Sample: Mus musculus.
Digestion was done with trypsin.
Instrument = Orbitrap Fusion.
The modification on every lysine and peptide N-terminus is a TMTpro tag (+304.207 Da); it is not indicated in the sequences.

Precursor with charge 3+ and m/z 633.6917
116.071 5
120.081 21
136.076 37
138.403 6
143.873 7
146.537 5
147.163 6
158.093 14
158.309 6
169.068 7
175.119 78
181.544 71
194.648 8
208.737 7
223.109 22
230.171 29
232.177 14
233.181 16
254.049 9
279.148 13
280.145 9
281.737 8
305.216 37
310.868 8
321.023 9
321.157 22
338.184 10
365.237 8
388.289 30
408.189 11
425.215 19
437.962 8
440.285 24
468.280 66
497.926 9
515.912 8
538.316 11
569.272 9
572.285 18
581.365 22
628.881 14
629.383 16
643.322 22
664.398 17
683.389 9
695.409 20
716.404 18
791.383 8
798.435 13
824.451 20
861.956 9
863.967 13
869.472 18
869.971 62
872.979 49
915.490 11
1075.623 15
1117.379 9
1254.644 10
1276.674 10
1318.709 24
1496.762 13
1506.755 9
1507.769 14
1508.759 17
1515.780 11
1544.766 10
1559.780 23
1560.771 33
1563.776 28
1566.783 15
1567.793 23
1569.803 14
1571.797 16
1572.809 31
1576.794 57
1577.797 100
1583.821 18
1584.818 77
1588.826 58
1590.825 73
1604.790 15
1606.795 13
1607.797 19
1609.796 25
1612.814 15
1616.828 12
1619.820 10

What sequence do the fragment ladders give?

Precursor m/z 633.6917 at 3+ works out to 1898.053 Da neutral mass.

Start at 19.018 (water plus a proton) and follow the y series from the C-terminus:
y1 175.119: +156.101 = R
y2 338.184: +163.065 = Y
y3 425.215: +87.031 = S
y4 572.285: +147.070 = F
y5 643.322: +71.037 = A
y6 1075.623: +432.301 = K(+304.21)
y8 1318.709: +243.086 = a gap consistent with D + Q, or E + N, or G + W
Step from the last y ion to MH+: 580.35 = a gap consistent with L/I + Y, after taking off the terminal +304.21

b ladder (N-terminus first), start = proton (1.007):
b1 468.280: +467.273 = Y with the terminal +304.21
b2 581.365: +113.085 = L/I
b3 695.409: +114.044 = N
b4 824.451: +129.042 = E

The matched sequence, YLNEKAFSYR, has a theoretical mass of 1898.055 Da. Caveat: nothing in these steps tells L from I.

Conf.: very strong, 99%
Marked peaks: 175.119 -> y1; 338.184 -> y2; 425.215 -> y3; 572.285 -> y4; 643.322 -> y5; 1075.623 -> y6; 538.316 -> y6 2+; 1318.709 -> y8; 716.404 -> y9 2+; 468.280 -> b1; 581.365 -> b2; 695.409 -> b3; 824.451 -> b4; 628.881 -> b5 2+; 664.398 -> b6 2+; 158.093 -> y1-NH3; 321.157 -> y2-NH3; 408.189 -> y3-NH3; 440.285 -> a1; 120.081 -> immonium F; 136.076 -> immonium Y; 305.216 -> tag ion; 629.383 -> b5 2+ M+1